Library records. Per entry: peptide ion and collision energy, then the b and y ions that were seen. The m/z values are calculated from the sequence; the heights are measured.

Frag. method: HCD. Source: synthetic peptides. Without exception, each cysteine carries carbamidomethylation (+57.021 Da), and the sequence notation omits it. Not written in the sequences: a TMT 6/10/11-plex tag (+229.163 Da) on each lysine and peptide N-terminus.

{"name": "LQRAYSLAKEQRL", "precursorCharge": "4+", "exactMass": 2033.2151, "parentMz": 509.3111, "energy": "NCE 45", "peakList": [[132.102, 7.0, "y1"], [288.203, 10.0, "y2"], [314.211, 47.0, "b3(2+)"], [343.254, 83.0, "b1"], [349.729, 6.0, "b4(2+)"], [416.262, 64.0, "y3"], [431.261, 22.0, "b5(2+)"], [451.785, 7.0, "y5(2+)"], [471.313, 57.0, "b2"], [474.777, 49.0, "b6(2+)"], [487.303, 45.0, "y6(2+)"], [497.313, 32.0, "b9(3+)"], [531.319, 100.0, "b7(2+)"], [540.328, 54.0, "b10(3+)"], [543.845, 14.0, "y7(2+)"], [545.304, 15.0, "y4"], [564.663, 12.0, "y12(3+)"], [566.837, 26.0, "b8(2+)"], [583.014, 29.0, "b11(3+)"], [587.361, 36.0, "y8(2+)"], [668.893, 15.0, "y9(2+)"], [704.411, 20.0, "y10(2+)"], [782.462, 7.0, "y11(2+)"], [861.514, 14.0, "b5"]]}

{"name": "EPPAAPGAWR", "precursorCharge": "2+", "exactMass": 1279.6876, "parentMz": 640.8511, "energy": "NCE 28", "peakList": [[175.119, 9.0, "y1"], [359.213, 100.0, "b1"], [361.198, 1.0, "y2"], [413.222, 3.0, "y8(2+)"], [456.266, 4.0, "b2"], [461.748, 42.0, "y9(2+)"], [586.310, 4.0, "y5"], [624.355, 3.0, "b4"], [657.347, 2.0, "y6"], [695.393, 18.0, "b5"], [728.384, 2.0, "y7"], [825.437, 7.0, "y8"], [920.504, 7.0, "b8"], [922.489, 88.0, "y9"], [1106.583, 4.0, "b9"]]}

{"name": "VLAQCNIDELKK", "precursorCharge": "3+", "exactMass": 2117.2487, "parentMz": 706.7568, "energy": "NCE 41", "peakList": [[329.239, 100.0, "b1"], [376.276, 65.0, "y1"], [423.812, 16.0, "y3(2+)"], [442.323, 81.0, "b2"], [488.334, 61.0, "y4(2+)"], [513.360, 70.0, "b3"], [545.847, 16.0, "y5(2+)"], [602.389, 7.0, "y6(2+)"], [641.418, 48.0, "b4"], [733.534, 27.0, "y2"], [739.426, 18.0, "y8(2+)"], [801.449, 20.0, "b5"], [803.455, 14.0, "y9(2+)"], [838.974, 16.0, "y10(2+)"], [846.618, 7.0, "y3"], [895.516, 30.0, "y11(2+)"], [915.492, 30.0, "b6"], [975.660, 15.0, "y4"], [1090.687, 30.0, "y5"], [1143.603, 31.0, "b8"], [1203.771, 5.0, "y6"], [1272.646, 7.0, "b9"], [1317.814, 5.0, "y7"], [1477.845, 5.0, "y8"]]}